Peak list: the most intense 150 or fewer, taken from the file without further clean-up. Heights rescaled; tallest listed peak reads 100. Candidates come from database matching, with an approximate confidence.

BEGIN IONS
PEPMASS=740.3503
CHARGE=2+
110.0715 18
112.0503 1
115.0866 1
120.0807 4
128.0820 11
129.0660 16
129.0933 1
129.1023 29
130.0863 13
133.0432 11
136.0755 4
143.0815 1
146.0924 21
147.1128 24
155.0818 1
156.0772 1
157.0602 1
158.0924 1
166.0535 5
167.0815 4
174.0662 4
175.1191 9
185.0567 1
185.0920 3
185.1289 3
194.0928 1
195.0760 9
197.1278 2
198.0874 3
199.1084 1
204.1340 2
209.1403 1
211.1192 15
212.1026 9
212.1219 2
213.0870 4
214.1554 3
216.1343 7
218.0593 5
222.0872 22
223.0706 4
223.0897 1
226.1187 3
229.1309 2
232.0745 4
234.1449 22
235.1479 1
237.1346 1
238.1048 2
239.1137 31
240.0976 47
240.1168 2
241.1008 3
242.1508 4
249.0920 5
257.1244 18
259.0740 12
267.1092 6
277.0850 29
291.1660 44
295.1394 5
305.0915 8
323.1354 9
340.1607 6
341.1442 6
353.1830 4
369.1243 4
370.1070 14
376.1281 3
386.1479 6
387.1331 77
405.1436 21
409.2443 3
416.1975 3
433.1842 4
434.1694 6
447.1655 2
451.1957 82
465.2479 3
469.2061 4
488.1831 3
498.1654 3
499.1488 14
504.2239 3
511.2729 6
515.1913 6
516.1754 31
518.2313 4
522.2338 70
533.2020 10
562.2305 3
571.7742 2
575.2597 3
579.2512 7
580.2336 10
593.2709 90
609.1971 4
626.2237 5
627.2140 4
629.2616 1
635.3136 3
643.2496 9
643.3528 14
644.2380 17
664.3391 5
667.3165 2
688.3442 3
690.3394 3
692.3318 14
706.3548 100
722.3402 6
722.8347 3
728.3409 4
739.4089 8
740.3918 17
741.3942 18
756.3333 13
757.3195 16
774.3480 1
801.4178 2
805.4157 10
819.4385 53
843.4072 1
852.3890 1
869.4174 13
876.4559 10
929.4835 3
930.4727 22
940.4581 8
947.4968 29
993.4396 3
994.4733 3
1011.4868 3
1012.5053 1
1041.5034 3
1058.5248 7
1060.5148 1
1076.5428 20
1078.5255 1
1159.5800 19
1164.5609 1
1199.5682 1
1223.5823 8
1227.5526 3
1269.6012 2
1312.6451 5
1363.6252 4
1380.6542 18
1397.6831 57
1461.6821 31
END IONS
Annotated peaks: {"115.09": "internal AA-CO", "129.10": "y1-H2O", "130.09": "y1-NH3", "133.04": "imm C(cam)", "143.08": "internal AA", "147.11": "y1", "185.13": "internal LA", "214.16": "internal QI-CO", "216.13": "y2-H2O", "218.06": "internal C[+57.0215]G", "229.13": "a2", "232.07": "internal AC[+57.0215]", "234.14": "y2", "235.15": "y2 isotope", "239.11": "b2-H2O", "240.10": "b2-NH3", "240.12": "b2-H2O isotope", "241.10": "b2-NH3 isotope", "242.15": "internal QI", "249.09": "internal M[+15.9949]E-CO", "257.12": "b2", "259.07": "internal M[+15.9949]E-H2O", "277.09": "internal M[+15.9949]E", "291.17": "y3", "305.09": "internal C[+57.0215]GS", "340.16": "b3-CH4SO", "376.13": "internal AC[+57.0215]GS", "386.15": "b3-H2O", "387.13": "b3-NH3", "405.14": "internal QM[+15.9949]E", "416.20": "internal LAAC[+57.0215]", "433.18": "y4-H2O", "434.17": "y4-NH3", "451.20": "y4", "465.25": "y9-H2O++", "469.21": "b4-CH4SO", "504.22": "y5-H2O", "515.19": "b4-H2O", "516.18": "b4-NH3", "518.23": "internal M[+15.9949]EQI", "522.23": "y5", "533.20": "b4", "575.26": "y6-H2O", "593.27": "y6", "643.25": "b5-H2O", "644.24": "b5-NH3", "667.32": "y12-H2O++", "688.34": "y7-H2O", "706.35": "y7", "756.33": "b6-H2O", "757.32": "b6-NH3", "774.35": "b6", "819.44": "y8", "869.42": "b7-H2O", "929.48": "y9-H2O", "930.47": "y9-NH3", "940.46": "b8-H2O", "947.50": "y9", "1011.49": "b9-H2O", "1058.52": "y10-H2O", "1076.54": "y10", "1159.58": "y11-CH4SO", "1223.58": "y11"}
Best hit: QQM[+15.9949]EQILAAC[+57.0215]GSK
ID confidence: very high, 99%
Theoretical neutral mass: 1478.6857 Da
Matched intensity: 67%
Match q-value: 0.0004
Neutral mass: 1478.686 Da
Residues the ladder does not order: none

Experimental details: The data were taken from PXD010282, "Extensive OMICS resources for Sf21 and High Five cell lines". The study covers Spodoptera frugiperda and Trichoplusia ni. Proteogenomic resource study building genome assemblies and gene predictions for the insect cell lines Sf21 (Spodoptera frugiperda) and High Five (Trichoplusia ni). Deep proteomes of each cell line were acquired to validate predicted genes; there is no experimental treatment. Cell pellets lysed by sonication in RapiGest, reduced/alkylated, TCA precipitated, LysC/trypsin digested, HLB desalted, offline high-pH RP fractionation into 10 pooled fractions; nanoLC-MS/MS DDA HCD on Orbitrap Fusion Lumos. Sample conditions: strain: Sf21; material: cells; extract: tryptic peptides, high pH reversed-phase prefractionated; method: MaxQuant Andromeda peak list, HCD FTMS. The proteins had been digested by trypsin. These are deconvoluted peaks, so an ion of higher charge, the precursor included, can appear at its 1+ m/z.